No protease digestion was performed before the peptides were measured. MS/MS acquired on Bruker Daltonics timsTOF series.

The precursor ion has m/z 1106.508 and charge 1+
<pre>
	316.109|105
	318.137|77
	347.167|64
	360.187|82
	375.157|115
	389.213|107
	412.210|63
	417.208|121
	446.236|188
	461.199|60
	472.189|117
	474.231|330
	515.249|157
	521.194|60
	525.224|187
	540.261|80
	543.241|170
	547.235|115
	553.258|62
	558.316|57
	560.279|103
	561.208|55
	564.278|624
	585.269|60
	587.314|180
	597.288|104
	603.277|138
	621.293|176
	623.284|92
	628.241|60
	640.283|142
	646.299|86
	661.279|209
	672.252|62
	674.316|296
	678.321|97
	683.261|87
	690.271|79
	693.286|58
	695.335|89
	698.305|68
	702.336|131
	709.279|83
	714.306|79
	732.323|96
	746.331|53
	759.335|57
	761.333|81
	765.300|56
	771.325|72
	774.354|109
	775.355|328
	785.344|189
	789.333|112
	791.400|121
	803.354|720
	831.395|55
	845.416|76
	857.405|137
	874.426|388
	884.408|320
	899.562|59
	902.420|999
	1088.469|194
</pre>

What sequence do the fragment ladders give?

The precursor, m/z 1106.508 with charge state 1+, has neutral mass 1105.501 Da.

Start at 19.018 (water plus a proton) and follow the y series from the C-terminus:
y(n) 564.278: +545.260 = a gap (residues unknown)
y(n) 621.293: +57.015 = G
y(n) 678.321: +57.028 = G
y(n) 791.400: +113.079 = L/I
Remainder from the last y ion to MH+: 315.11 = tentatively E + W, order unknown

Start at 1.007 (a proton) and follow the b series from the N-terminus:
b(n) 316.109: +315.102 = a gap (residues unknown)
b(n) 543.241: +227.132 = tentatively A + R, or L/I + N, or Q + V, order unknown
b(n) 640.283: +97.042 = P
b(n) 803.354: +163.071 = Y
b(n) 902.420: +99.066 = V
From: last b ion; to: whole peptide (MH+ - H2O); difference: 186.08 = W

The steps fix [gap 315.102]LGGPYVW, where a mass stands for residues that they leave open. I and L are not distinguished.

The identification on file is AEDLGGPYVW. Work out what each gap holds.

Gap 315.102 -> AED (315.107)
The peptide's calculated mass is 1105.508 Da.

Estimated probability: 99%
Peak assignments: 316.109 b3, 318.137 int(GPY), 360.187 int(PYV), 417.208 int(GPYV), 515.249 a6, 525.224 b6-H2O, 543.241 b6, 564.278 y4, 621.293 y5, 640.283 b7, 678.321 y6, 775.355 a8, 785.344 b8-H2O, 791.400 y7, 803.354 b8, 874.426 a9, 884.408 b9-H2O, 902.420 b9, 1088.469 precursor-H2O